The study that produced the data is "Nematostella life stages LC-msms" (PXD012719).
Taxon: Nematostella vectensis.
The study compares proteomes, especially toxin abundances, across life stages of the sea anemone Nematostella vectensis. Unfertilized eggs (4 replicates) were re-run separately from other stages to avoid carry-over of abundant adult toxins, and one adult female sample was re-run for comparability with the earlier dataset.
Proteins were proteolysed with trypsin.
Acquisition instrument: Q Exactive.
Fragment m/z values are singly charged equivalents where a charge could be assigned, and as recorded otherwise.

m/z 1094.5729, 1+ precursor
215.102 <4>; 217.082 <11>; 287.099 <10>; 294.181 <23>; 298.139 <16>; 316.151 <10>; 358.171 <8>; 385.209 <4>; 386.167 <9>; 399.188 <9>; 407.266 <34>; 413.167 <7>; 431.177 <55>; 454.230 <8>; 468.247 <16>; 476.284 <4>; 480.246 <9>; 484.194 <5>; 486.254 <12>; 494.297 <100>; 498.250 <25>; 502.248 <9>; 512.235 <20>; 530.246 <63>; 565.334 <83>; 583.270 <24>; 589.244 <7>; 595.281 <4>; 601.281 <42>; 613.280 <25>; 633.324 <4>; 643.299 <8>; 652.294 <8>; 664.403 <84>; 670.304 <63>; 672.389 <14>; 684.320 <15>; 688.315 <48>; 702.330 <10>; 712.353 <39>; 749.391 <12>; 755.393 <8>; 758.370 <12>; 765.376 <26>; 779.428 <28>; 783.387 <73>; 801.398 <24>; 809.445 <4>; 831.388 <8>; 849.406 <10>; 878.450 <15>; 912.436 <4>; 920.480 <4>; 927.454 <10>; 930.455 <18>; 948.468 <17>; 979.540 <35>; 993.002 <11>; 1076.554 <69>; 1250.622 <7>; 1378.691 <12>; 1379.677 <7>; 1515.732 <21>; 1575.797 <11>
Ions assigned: 294.181 y2 +FK, 407.266 y3 +L, 494.297 y4 +S, 565.334 y5 +A, 664.403 y6 +V, 779.428 y7 +D, 979.540 y9 +TV, 217.082 b2 +DT, 316.151 b3 +V, 431.177 b4 +D, 530.246 b5 +V, 601.281 b6 +A, 688.315 b7 +S, 801.398 b8 +L, 948.468 b9 +F, 476.284 y4-H2O, 512.235 b5-H2O, 583.270 b6-H2O, 670.304 b7-H2O, 783.387 b8-H2O, 930.455 b9-H2O, 502.248 a5, 1076.554 p-H2O, 215.102 VD internal, 385.209 VDVA internal
Peptide: DTVDVASLFK
Confidence: 99%
Mods: none
Theoretical neutral mass: 1093.5655 Da
Error: +0.1 ppm
Backbone bonds with an ion: 9 of 9
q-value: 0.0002
From protein: Peroxiredoxin-5 (NEMVEDRAFT_v1g211830, A7SG98)
Residues: 21-30
Species: Nematostella vectensis
Measured neutral mass: 1093.566 Da
Residues the ladder does not order: none